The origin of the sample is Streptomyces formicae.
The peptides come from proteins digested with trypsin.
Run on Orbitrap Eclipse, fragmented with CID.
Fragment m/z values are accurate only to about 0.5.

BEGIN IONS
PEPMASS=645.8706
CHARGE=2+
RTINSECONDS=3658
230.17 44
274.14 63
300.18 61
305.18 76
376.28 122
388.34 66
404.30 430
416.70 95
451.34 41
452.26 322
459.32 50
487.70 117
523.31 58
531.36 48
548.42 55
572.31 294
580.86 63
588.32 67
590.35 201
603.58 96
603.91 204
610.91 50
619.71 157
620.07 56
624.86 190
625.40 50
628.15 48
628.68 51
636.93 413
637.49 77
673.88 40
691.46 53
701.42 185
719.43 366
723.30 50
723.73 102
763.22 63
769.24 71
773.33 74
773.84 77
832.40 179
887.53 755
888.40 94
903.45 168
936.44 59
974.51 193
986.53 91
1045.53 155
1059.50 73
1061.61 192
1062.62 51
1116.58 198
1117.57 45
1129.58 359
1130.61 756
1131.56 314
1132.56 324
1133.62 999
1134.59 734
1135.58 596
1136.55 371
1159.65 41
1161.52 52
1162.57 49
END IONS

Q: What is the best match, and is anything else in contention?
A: (tmtpro)-VGEELAAAAR
Match confidence: 0.99
Close rivals: n/a

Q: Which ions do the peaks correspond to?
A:
| m/z | ion |
|---|---|
| 230.17 | y5^2 |
| 300.18 | y3-NH3 |
| 376.28 | a1 |
| 388.34 | y4 |
| 404.30 | b1 |
| 459.32 | y5 |
| 572.31 | y6 or b3-H2O |
| 590.35 | b3 |
| 636.93 | precursor-H2O^2 |
| 691.46 | a4 |
| 701.42 | y7 or b4-H2O |
| 719.43 | b4 |
| 832.40 | b5 |
| 887.53 | y9 |
| 888.40 | y9 13C |
| 903.45 | b6 |
| 974.51 | b7 |
| 1045.53 | b8 |
| 1116.58 | b9 |
| 1117.57 | b9 13C |

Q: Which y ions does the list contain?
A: y4, y5 and y9.

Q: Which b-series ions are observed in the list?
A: b1, b3, b4, b5, b6, b7, b8 and b9.

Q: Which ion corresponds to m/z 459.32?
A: The ion at m/z 459.32 is y5, corresponding to the last 5 residues (AAAAR), charge 1+.

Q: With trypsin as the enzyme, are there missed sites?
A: No.